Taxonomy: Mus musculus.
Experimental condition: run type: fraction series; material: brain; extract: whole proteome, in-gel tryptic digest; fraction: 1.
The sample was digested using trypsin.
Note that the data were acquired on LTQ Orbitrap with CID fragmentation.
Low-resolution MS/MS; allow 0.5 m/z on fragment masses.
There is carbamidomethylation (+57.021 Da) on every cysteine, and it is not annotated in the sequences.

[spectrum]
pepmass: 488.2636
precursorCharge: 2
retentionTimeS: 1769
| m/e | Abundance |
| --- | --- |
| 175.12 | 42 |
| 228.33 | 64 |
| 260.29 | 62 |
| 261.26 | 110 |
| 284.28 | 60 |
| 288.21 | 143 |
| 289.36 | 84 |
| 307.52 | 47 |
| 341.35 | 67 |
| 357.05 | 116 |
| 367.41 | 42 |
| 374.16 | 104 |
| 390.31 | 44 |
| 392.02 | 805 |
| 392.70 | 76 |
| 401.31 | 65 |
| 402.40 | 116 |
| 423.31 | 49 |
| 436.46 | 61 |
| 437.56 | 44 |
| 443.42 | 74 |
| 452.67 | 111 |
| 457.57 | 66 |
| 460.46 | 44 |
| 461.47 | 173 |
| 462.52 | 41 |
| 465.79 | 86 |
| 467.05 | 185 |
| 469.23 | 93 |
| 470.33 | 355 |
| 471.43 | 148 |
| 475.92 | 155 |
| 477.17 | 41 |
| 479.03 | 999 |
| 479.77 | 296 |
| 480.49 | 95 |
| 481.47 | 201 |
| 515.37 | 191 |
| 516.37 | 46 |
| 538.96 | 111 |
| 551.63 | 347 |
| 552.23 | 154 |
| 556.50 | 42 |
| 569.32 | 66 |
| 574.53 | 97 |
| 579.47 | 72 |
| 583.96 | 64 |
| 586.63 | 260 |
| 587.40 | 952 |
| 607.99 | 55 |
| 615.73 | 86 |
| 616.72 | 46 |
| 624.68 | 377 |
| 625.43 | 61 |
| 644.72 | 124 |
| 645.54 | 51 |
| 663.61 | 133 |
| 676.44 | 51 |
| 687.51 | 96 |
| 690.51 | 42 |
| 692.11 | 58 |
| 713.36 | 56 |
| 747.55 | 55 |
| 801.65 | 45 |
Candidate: SSNTALLNR, high
Share of listed intensity explained: 26%
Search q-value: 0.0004
Protein: Protocadherin Fat 2 (Fat2, Q5F226)
Neutral mass: 974.513 Da
What each peak is:
m/z 402.40: y_3
m/z 515.37: y_4
m/z 586.63: y_5
m/z 390.31: b_4
m/z 461.47: b_5
m/z 574.53: b_6
m/z 443.42: b_5-H2O
m/z 556.50: b_6-H2O
m/z 261.26: a_3
m/z 289.36: b_3 or y_2
m/z 687.51: b_7 or y_6
m/z 479.03: precursor-H2O^2+
m/z 462.52: b_5 isotope
m/z 516.37: y_4 isotope